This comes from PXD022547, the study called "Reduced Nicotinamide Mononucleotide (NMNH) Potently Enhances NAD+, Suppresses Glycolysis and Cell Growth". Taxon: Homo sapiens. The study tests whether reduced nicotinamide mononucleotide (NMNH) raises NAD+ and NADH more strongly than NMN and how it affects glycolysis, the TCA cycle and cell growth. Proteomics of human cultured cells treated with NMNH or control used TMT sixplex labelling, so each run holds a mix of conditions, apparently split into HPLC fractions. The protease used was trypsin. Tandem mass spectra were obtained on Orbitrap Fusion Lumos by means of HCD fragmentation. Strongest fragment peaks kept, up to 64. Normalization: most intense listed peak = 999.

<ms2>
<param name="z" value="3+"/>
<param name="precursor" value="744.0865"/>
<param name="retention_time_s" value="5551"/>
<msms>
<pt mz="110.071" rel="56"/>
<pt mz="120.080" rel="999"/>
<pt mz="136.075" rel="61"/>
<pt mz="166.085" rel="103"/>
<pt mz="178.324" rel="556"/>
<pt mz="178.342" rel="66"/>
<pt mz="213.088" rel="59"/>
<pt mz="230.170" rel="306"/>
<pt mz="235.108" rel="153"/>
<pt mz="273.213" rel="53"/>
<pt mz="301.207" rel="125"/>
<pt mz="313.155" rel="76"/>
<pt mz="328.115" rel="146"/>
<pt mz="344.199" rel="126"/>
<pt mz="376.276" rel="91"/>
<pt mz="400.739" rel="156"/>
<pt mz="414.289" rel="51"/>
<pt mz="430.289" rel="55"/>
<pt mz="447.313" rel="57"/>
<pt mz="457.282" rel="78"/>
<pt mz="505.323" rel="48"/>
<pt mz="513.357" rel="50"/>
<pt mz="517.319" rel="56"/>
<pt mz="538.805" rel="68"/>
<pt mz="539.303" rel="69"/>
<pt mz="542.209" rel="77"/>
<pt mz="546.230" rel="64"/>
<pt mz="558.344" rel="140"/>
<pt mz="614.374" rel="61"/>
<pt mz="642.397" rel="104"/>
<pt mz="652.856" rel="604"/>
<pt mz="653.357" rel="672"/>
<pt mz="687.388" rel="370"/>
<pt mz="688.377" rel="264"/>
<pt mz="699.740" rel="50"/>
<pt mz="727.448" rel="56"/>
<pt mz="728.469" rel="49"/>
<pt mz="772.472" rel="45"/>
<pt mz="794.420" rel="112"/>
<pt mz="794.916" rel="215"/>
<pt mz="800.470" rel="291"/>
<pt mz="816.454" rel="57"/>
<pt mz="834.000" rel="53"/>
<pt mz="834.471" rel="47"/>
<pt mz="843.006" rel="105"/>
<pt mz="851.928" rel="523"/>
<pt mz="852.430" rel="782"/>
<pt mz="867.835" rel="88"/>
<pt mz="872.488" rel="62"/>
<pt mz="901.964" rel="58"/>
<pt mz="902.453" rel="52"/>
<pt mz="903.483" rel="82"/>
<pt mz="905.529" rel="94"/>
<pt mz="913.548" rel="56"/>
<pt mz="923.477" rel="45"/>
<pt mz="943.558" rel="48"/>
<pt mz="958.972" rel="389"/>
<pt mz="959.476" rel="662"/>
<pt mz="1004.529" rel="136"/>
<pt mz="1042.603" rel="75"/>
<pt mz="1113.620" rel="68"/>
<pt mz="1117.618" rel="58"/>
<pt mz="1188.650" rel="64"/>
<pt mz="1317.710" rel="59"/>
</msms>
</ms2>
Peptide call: (+229.16)-K(+72.02)QELLEALTK(+229.16)HFQD (confidence 75%)
Observed mass: 2229.238 Da
Matched peaks: y4 546.23, y5 +K(+229.16) 903.48, y6 +T 1004.53, y7 +L 1117.62, y8 +A 1188.65, y9 +E 1317.71, b1 +(+229.16)-K(+72.02) 430.29, b2 +Q 558.34, b3 +E 687.39, b3++ 344.20, b4 +L 800.47, b4++ 400.74, b5 +L 913.55, b5++ 457.28, b6 +E 1042.60, b7 +A 1113.62, b10++ +LTK(+229.16) 843.01, b10-H2O++ 834.00, a4 772.47, Imm-H 110.07, Imm-F 120.08, tag ion 230.17